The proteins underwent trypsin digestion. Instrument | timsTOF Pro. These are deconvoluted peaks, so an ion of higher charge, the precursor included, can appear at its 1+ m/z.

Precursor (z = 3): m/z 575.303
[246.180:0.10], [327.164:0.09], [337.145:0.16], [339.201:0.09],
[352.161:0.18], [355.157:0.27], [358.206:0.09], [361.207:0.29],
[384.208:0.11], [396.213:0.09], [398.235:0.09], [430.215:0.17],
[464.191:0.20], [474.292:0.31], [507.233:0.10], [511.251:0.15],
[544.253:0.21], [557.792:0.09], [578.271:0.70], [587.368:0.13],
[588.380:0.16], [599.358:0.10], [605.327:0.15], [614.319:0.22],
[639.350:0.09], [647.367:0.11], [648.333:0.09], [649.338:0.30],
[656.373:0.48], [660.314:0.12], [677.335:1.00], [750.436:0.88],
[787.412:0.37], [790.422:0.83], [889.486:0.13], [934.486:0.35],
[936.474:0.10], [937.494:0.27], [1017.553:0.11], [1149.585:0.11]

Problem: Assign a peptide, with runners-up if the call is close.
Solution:
1. HNPTGAVLFMGQINKP (99%)

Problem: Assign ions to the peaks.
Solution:
mz,ion
358.206,y3
430.215,int MGQI
507.233,b5
578.271,b6
599.358,y5
639.350,y6-NH3
649.338,a7
656.373,y6
660.314,b7-NH3
677.335,b7
787.412,y7
790.422,b8
934.486,y8
937.494,b9

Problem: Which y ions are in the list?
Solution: y3, y5, y6, y7 and y8.

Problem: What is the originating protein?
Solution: Glia-derived nexin (SERPINE2, P07093), residues 383 to 398.

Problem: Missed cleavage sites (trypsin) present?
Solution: No missed sites.